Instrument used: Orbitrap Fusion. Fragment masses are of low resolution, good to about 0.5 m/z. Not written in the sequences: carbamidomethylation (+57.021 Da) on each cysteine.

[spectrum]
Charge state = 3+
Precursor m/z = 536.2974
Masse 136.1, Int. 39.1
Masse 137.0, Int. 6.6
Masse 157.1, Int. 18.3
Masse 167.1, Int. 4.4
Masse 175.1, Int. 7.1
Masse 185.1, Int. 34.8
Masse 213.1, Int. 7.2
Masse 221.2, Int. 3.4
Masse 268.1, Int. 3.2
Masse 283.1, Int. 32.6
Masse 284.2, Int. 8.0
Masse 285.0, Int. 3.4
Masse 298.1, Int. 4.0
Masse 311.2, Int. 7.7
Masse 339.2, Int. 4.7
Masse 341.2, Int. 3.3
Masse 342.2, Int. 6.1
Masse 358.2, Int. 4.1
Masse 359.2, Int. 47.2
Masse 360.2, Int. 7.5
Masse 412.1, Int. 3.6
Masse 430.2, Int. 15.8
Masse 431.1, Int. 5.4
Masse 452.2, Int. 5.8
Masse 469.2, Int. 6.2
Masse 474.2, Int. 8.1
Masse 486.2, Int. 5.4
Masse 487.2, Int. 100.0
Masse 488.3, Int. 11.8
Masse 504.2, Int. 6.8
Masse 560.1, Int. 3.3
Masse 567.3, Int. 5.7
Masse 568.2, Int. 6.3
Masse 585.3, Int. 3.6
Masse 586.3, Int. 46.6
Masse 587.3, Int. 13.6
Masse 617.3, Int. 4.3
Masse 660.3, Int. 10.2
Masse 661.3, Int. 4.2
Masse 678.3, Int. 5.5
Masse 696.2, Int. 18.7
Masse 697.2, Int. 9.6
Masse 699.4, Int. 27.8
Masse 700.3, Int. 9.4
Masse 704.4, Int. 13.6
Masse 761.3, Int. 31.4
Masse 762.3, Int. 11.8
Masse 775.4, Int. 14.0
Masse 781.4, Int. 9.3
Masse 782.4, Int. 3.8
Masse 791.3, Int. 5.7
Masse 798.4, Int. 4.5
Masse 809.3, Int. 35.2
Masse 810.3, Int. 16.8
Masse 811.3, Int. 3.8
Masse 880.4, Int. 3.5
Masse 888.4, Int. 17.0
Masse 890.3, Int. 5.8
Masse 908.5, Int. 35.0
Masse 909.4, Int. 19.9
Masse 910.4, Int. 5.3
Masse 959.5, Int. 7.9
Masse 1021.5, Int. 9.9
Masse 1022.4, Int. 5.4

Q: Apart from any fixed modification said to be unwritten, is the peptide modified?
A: Yes, it has a heavy SILAC label on K1 and a heavy SILAC label on R15.

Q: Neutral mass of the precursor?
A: M = (m/z − 1.00728) × 3 = 1605.870 Da.

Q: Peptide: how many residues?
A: It has 15 residues.

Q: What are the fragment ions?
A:
- 185.1: y1
- 430.2: y4
- 487.2: y5
- 586.3: y6
- 699.4: y7
- 798.4: y8
- 339.2: b3
- 452.2: b4
- 567.3: b5
- 696.2: b6
- 809.3: b7
- 908.5: b8
- 1021.5: b9
- 167.1: y1-H2O
- 268.1: y2-H2O
- 469.2: y5-H2O
- 678.3: b6-H2O
- 791.3: b7-H2O
- 311.2: a3
- 781.4: y8-NH3 or a7
- 431.1: y4 13C
- 488.3: y5 13C
- 587.3: y6 13C
- 697.2: b6 13C
- 700.3: y7 13C
- 810.3: b7 13C
- 909.4: b8 13C
- 1022.4: b9 13C

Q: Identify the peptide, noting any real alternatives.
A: K(+8.01)SDIDEIVLVGGSTR(+10.01)
Conf.: 99%

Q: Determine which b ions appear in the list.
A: b3, b4, b5, b6, b7, b8 and b9.

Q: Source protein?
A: Endoplasmic reticulum chaperone BiP (HSPA5, P11021), residues 353 to 367.